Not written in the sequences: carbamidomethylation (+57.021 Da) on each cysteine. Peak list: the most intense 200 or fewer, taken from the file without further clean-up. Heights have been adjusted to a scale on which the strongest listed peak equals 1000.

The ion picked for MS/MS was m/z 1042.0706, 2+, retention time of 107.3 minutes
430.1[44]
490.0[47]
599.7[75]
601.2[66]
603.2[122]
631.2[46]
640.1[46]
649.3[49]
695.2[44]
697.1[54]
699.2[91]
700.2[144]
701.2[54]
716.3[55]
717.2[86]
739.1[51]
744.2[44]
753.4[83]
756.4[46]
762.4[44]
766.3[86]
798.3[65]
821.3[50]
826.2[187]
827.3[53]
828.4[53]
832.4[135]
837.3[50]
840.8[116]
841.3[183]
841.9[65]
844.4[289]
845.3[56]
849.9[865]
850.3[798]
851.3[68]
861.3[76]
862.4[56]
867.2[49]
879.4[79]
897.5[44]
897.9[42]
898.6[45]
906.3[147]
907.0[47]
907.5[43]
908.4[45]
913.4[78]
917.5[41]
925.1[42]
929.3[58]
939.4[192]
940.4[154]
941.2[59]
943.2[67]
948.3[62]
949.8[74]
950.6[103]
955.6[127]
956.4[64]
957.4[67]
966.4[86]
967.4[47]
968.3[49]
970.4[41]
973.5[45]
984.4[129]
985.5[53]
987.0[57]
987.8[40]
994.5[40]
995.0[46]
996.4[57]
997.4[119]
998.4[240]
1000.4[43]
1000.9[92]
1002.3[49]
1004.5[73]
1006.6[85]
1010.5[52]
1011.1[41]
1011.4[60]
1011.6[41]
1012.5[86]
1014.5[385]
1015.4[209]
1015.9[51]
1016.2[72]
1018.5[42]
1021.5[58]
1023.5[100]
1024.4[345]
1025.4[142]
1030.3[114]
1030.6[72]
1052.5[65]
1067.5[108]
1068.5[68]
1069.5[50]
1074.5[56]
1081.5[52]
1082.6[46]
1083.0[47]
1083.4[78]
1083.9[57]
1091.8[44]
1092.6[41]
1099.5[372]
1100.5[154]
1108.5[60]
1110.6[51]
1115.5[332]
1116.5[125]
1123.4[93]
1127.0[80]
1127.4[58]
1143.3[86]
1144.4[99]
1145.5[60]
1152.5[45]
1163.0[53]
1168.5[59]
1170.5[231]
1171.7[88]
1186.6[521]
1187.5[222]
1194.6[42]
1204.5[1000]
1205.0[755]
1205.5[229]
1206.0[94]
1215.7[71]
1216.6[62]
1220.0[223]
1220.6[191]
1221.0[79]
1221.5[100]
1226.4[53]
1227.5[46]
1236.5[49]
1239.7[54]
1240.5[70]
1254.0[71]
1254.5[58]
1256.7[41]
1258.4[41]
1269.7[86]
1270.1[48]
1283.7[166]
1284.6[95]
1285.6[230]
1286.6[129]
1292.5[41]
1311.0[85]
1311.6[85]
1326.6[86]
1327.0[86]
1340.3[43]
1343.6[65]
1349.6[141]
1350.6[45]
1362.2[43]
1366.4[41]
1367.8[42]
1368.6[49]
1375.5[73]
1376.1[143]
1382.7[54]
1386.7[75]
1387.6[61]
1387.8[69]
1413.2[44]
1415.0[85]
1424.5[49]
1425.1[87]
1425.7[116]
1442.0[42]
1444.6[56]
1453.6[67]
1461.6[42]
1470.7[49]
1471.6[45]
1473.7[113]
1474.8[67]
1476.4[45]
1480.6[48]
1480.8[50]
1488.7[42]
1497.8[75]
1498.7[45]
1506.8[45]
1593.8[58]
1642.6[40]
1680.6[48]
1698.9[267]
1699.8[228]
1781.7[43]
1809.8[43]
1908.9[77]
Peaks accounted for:
mz,ion
603.2,y5
716.3,y6
844.4,y7
957.4,y8
1014.5,y9
1115.5,y10
1186.6,y11
1285.6,y12
1386.7,y13
1473.7,y14
1698.9,y16
849.9,y16++
906.3,y17++
1006.6,y19++
798.3,b8
1239.7,b13
1367.8,b14
1480.8,b15
1593.8,b16
1908.9,b19
939.4,y8-H2O
1168.5,y11-H2O
1368.6,y13-H2O
879.4,b9-H2O
1052.5,b11-NH3
1108.5,b12-H2O
1349.6,b14-H2O
997.4,y9-NH3 or y19-H2O++
845.3,y7 isotope
1015.4,y9 isotope
1116.5,y10 isotope
1187.5,y11 isotope
1286.6,y12 isotope
1387.6,y13 isotope
1474.8,y14 isotope
1699.8,y16 isotope
Call: ALSLPQSTVATGIQILEDAR, probability 99%
Modifications: none
Molecular formula: C90H155N25O31
Monoisotopic mass: 2082.1321 Da
Error: -2.6 ppm
Explained intensity: 28%
Backbone bonds with an ion: 15 of 19
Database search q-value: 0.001
Observed mass: 2082.127 Da

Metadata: This sample is of Rhizobium cf. leguminosarum origin. The digest was prepared with trypsin. Note that the data were acquired on LTQ Orbitrap Elite with CID fragmentation. MS2 resolution: low (0.5 m/z tolerance).